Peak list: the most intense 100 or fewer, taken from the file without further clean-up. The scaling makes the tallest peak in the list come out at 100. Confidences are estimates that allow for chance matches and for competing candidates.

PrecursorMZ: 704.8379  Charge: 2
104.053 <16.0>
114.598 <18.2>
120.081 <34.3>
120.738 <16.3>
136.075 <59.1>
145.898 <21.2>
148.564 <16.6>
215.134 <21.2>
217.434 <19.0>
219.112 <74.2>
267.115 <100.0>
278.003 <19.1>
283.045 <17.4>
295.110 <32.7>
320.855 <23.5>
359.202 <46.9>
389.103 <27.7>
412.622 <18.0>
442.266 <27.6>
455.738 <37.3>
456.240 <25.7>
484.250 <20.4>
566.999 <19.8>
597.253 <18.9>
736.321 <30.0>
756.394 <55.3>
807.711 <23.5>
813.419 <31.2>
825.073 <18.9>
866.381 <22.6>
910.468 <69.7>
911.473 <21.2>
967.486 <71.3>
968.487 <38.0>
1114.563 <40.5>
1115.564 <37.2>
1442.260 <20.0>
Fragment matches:
y3 +PSR 359.202
y7 756.394
y8 +G 813.419
y9 +P 910.468
y9++ 455.738
y10 +G 967.486
y10++ 484.250
y11 +F 1114.563
b2 +YM 295.110
a2 267.115
immonium M 104.053
immonium F 120.081
immonium Y 136.075
y9++ isotope 456.240
y9 isotope 911.473
y10 isotope 968.487
y11 isotope 1115.564
Possible peptides:
  YMFGPGPSNVPSR | 99%
Formula: C63H93N17O18S
Precursor mass error: +0.5 ppm
Neutral mass: 1407.661 Da

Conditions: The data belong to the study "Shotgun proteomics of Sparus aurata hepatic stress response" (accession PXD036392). The sample is from Sparus aurata. Cleavage enzyme: trypsin. MS/MS acquired on Q Exactive.